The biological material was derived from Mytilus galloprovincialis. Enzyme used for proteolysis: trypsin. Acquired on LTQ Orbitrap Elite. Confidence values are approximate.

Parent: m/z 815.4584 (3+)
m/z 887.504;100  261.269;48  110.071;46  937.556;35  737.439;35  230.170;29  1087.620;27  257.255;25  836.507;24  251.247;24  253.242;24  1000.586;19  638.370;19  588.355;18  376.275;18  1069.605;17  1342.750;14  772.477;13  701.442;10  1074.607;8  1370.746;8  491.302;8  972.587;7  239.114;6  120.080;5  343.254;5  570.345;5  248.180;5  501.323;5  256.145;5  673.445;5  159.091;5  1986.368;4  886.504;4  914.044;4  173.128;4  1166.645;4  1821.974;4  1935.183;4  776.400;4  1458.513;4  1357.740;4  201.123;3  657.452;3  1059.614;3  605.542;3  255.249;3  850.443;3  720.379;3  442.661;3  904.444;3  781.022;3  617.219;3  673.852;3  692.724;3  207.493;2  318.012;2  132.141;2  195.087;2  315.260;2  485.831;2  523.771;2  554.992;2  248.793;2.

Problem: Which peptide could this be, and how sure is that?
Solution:
* [TMT6plex]-LGTSIADISPWHTVVFDK[TMT6plex] (prob. 99%)

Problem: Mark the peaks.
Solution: 376.28 -> y1; 491.30 -> y2; 638.37 -> y3; 737.44 -> y4; 836.51 -> y5; 937.56 -> y6; 1074.61 -> y7; 1357.74 -> y9; 343.25 -> b1; 501.32 -> b3; 588.36 -> b4; 701.44 -> b5; 772.48 -> b6; 887.50 -> b7; 1000.59 -> b8; 1087.62 -> b9; 1370.75 -> b11; 570.35 -> b4-H2O; 1069.61 -> b9-H2O; 315.26 -> a1; 673.45 -> a5; 972.59 -> a8; 1342.75 -> a11; 173.13 -> internal SI-CO; 201.12 -> internal SI; 239.11 -> internal HT; 720.38 -> internal PWHTVV; 110.07 -> immonium H; 120.08 -> immonium F; 159.09 -> immonium W; 230.17 -> whole tag

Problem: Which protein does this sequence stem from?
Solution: Putative C1q domain containing protein MgC1q21 (MgC1q21, F0V458), residues 114 to 131.

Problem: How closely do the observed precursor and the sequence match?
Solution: The calculated value is m/z 815.4578, and the resulting error is +0.7 ppm.

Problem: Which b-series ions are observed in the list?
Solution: b1, b3, b4, b5, b6, b7, b8, b9 and b11.

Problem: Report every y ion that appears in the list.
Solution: y1, y2, y3, y4, y5, y6, y7 and y9.